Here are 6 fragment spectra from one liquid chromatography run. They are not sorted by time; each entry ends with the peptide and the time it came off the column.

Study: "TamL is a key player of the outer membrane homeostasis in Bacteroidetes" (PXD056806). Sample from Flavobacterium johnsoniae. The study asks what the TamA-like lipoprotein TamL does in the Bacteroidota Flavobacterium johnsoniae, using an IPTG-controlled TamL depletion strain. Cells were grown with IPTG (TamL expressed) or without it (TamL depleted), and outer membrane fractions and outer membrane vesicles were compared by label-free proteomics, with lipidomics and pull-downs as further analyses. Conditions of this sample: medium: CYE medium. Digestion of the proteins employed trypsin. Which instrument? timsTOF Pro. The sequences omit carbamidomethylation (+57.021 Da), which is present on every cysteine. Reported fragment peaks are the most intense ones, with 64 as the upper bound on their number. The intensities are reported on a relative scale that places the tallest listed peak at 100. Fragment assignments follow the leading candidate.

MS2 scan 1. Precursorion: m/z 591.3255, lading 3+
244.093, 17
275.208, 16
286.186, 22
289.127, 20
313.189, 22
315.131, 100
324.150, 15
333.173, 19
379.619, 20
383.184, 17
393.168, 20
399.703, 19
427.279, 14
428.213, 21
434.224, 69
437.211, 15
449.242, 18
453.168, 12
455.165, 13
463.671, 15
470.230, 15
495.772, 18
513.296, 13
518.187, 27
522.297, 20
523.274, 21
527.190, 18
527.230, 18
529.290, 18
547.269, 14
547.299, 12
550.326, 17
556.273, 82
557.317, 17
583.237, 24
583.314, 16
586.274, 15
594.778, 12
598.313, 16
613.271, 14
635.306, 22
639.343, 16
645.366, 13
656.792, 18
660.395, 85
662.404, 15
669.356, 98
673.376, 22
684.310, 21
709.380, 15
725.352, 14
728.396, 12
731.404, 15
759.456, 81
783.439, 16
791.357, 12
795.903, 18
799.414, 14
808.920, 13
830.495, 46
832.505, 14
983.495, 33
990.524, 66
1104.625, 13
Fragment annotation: 333.17: y3 +GEK | 434.22: y4 +T | 547.30: y5 +L | 660.40: y6 +L | 759.46: y7 +V | 830.50: y8 +A | 990.52: y9 +C | 495.77: y9 2+ | 244.09: b2 +NE | 315.13: b3 +A | 428.21: b4 +L | 556.27: b5 +Q | 669.36: b6 +I | 529.29: y5-H2O | 313.19: internal ALQ
First choice: NEALQILCAVLLTGEK (firm)
tR = 83.5 min

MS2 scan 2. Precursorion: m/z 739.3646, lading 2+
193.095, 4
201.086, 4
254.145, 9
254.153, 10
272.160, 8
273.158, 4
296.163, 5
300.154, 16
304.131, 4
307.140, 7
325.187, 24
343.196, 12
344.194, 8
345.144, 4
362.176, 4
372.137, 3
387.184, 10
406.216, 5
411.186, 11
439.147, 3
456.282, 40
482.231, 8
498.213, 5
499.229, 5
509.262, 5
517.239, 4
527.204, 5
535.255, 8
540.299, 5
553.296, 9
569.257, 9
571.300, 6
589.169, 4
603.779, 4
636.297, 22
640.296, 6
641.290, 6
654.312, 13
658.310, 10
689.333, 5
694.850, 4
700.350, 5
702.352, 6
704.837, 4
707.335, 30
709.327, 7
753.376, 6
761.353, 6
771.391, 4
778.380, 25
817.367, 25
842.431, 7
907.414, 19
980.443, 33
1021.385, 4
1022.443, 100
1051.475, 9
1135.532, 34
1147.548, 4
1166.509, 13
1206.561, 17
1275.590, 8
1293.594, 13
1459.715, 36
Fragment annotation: 307.14: y2 +CK | 406.22: y3 +V | 535.26: y4 +E | 636.30: y5 +T | 707.34: y6 +A | 778.38: y7 +A | 907.41: y8 +E | 1022.44: y9 +D | 1135.53: y10 +I | 1206.56: y11 +A | 603.78: y11 2+ | 1293.59: y12 +S | 272.16: b3 +ALS | 343.20: b4 +A | 456.28: b5 +I | 571.30: b6 +D | 700.35: b7 +E | 771.39: b8 +A | 842.43: b9 +A | 517.24: y4-H2O | 689.33: y6-H2O | 761.35: y7-NH3 | 1275.59: y12-H2O | 694.85: y13-H2O 2+ | 254.15: b3-H2O | 325.19: b4-H2O | 553.30: b6-H2O | 753.38: b8-H2O | 201.09: internal EA | 300.15: internal AID | 387.18: internal SAID
First choice: ALSAIDEAATEVCK (firm)
tR = 53.2 min

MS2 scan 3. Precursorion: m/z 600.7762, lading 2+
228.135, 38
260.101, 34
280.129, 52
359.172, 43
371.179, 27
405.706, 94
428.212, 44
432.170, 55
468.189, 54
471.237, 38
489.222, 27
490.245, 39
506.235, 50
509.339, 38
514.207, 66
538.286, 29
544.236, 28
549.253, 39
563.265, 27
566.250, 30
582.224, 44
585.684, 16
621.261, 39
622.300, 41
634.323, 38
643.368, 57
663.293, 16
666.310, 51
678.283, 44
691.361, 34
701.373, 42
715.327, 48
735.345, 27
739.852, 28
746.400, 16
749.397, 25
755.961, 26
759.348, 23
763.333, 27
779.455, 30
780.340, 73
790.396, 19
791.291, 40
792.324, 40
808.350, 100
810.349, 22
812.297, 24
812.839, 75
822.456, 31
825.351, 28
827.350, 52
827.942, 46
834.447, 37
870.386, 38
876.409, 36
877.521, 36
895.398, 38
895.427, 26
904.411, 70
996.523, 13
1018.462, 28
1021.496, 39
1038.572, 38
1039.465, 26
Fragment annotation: 280.13: y2 +NF | 359.17: b3 +QMV | 563.27: b5 +FG | 808.35: b7 +MN | 678.28: y6-NH3 | 825.35: y7-NH3 | 489.22: b4-NH3 | 904.41: b8-NH3
First choice: QMVFGMNLNF (good)
tR = 83.0 min

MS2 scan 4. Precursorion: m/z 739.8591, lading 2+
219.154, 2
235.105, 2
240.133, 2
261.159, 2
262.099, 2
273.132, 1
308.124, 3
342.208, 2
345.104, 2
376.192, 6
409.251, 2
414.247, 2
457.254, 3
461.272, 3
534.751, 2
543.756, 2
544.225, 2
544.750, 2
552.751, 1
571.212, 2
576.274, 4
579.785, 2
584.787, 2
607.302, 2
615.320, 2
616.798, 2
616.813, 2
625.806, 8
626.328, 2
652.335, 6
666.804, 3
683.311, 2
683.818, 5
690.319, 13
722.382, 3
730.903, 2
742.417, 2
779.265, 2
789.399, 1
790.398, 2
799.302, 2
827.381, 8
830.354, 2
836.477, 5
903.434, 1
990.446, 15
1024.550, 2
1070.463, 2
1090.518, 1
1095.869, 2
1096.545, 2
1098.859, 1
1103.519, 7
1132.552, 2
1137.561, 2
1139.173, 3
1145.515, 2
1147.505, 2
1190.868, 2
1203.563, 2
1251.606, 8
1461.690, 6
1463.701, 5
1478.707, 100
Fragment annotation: 576.27: y4 | 690.32: y5 +N | 827.38: y6 +H | 990.45: y7 +Y | 1103.52: y8 +L | 625.81: y9 2+ +F | 683.31: y10 2+ +D | 376.19: b3 +LDF | 652.34: b5 +LY | 789.40: b6 +H | 903.43: b7 +N | 1203.56: b9 +WN | 666.80: b10 2+ +E | 543.76: y8-NH3 2+ | 616.80: y9-H2O 2+ | 1478.71: precursor
First choice: LDFLYHNWNEK (firm)
tR = 61.0 min

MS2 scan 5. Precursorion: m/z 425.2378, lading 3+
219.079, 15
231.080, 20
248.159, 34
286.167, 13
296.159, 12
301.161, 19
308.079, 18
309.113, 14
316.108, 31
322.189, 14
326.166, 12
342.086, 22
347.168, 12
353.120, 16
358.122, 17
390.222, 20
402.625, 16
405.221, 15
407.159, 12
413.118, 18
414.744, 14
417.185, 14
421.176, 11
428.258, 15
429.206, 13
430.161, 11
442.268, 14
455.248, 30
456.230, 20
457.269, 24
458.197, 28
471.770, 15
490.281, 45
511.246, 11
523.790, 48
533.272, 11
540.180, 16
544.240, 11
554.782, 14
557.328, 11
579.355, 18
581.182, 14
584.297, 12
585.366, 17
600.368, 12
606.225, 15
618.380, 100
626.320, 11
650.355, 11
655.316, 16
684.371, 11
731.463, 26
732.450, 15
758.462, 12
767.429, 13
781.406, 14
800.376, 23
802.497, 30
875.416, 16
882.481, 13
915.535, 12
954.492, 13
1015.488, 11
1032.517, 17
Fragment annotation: 248.16: y2 +TK | 490.28: y4 +EL | 618.38: y5 +K | 731.46: y6 +I | 802.50: y7 +A | 523.79: y9 2+ +DE | 600.37: y5-H2O | 457.27: y8-H2O 2+
First choice: LNDEAIKELTK (firm)
tR = 42.0 min

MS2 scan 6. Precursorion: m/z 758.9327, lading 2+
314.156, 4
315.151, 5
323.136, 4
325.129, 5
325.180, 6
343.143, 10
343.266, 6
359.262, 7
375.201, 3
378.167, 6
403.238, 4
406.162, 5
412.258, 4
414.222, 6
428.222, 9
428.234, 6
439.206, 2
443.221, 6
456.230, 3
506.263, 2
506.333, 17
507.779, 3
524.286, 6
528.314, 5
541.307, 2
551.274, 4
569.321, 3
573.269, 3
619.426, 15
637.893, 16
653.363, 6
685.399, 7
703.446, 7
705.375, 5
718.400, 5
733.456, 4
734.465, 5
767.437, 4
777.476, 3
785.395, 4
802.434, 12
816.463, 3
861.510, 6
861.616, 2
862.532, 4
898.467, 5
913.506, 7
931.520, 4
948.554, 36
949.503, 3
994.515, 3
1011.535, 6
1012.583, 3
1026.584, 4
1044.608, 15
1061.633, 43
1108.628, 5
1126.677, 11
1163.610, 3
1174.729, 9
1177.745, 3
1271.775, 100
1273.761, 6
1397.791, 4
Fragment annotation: 359.26: y3 +LVK | 506.33: y4 +F | 619.43: y5 +L | 733.46: y6 +N | 861.51: y7 +Q | 948.55: y8 +S | 1061.63: y9 +L | 1174.73: y10 +I | 1271.78: y11 +P | 343.14: b3 +MNP | 456.23: b4 +I | 569.32: b5 +L | 1011.54: b9 | 931.52: y8-NH3 | 1044.61: y9-NH3 | 325.13: b3-H2O | 439.21: b4-NH3 | 994.52: b9-NH3 | 315.15: a3 | 428.23: a4 | 375.20: internal NLF | 653.36: internal PILSQN
First choice: MNPILSQNLFLVK (firm)
tR = 77.1 min